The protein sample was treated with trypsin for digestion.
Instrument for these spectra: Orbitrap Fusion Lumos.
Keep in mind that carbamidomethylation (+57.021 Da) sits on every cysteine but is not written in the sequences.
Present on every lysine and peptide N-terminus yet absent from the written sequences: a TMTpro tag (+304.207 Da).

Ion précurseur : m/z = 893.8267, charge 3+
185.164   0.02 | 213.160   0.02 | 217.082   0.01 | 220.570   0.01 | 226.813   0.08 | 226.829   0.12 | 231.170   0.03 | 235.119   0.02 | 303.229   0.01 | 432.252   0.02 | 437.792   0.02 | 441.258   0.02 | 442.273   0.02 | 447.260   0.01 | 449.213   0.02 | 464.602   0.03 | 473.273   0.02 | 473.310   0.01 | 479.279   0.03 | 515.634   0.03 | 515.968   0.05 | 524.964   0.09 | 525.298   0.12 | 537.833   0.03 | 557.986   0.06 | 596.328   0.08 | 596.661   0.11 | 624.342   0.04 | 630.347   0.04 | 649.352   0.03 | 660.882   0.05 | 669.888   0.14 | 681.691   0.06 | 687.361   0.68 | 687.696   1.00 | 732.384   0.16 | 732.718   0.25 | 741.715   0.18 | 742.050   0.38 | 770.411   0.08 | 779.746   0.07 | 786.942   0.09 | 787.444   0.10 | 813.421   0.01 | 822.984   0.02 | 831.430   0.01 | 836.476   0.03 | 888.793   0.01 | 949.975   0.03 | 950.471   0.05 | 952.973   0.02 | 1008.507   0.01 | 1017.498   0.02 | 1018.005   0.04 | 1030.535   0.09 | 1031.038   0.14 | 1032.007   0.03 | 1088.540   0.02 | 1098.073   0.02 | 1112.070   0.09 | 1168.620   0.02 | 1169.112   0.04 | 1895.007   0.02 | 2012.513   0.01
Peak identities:
  669.888 b6^2
  1031.038 b13^2 iso1
  787.444 b8^2 iso1
  1112.070 b14^2
  786.942 b8^2
  1030.535 b13^2
  660.882 b6-18^2
  1169.112 b15^2 iso1
  836.476 b9^2
  231.170 y2
  537.833 b4^2
  437.792 b2^2
  1168.620 b15^2
  213.160 y2-18
  442.273 b1
  473.310 b3^2
Candidates, best first: {"HKAEYTPHVDTGDYIIVL": "fairly high"}
Molecular formula: C111[13C]14H193N25[15N]4O35; Precursor error: +0.7 ppm; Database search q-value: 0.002; Precursor neutral mass: 2678.458 Da